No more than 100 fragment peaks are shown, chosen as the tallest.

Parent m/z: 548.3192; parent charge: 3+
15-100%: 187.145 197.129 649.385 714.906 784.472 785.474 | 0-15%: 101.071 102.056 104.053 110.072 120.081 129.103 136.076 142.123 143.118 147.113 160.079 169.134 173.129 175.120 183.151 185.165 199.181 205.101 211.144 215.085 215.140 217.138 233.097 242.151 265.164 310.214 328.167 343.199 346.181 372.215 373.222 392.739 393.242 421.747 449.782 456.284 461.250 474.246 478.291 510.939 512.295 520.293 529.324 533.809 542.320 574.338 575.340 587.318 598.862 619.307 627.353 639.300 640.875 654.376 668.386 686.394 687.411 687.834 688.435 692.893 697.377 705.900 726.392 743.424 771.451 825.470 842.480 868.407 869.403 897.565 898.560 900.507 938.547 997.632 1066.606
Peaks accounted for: immonium Q = 101.071 | immonium M = 104.053 | y(1) = 175.120 | a(2) = 187.145 | b(2)-H2O = 197.129 | internal MT-CO = 205.101 | internal MT-H2O = 215.085 | b(2) = 215.140 | internal MT = 233.097 | internal LQ = 242.151 | y(4)^2+ = 265.164 | b(3)-H2O = 328.167 | internal TLQ = 343.199 | b(3) = 346.181 | y(6)^2+ = 372.215 | y(3) = 373.222 | y(7)^2+ = 421.747 | internal TLQL = 456.284 | y(8)^2+ = 478.291 | y(4)-NH3 = 512.295 | y(4) = 529.324 | y(9)-NH3^2+ = 533.809 | y(9)^2+ = 542.320 | y(10)^2+ = 598.862 | b(11)-NH3^2+ = 627.353 | y(11)-NH3^2+ = 640.875 | y(11)^2+ = 649.385 | y(12)-H2O^2+ = 705.900 | y(12)^2+ = 714.906 | y(6)-NH3 = 726.392 | y(6) = 743.424 | y(13)^2+ = 771.451 | y(7)-NH3 = 825.470 | y(7) = 842.480 | y(8)-NH3 = 938.547 | y(9)-NH3 = 1066.606
Suggested sequence: TIMTLQLVVDRPTR
Confidence: 99%
Runners-up: none
Modifications: none
Chemical formula: C71H127N21O21S
Theoretical neutral mass: 1641.9236 Da
Mass error: +7.4 ppm
Explained intensity: 66%
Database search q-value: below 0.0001
Source protein: Pyridine nucleotide-disulfide oxidoreductase (DVU_3212, Q726E1)
Taxon: Nitratidesulfovibrio vulgaris
Measured neutral mass: 1641.936 Da
Order not shown by the fragments: V9-D10, P12-T13

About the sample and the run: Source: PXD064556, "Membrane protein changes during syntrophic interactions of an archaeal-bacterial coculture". Species in the dataset: Nitratidesulfovibrio vulgaris str. Hildenborough and Methanococcus maripaludis S2. Sample conditions: material: whole cells; medium: CCMA medium, anaerobic, 37 °C; time: stationary phase. The protease here was trypsin. The instrument was Orbitrap Exploris 480, and the fragmentation method was HCD.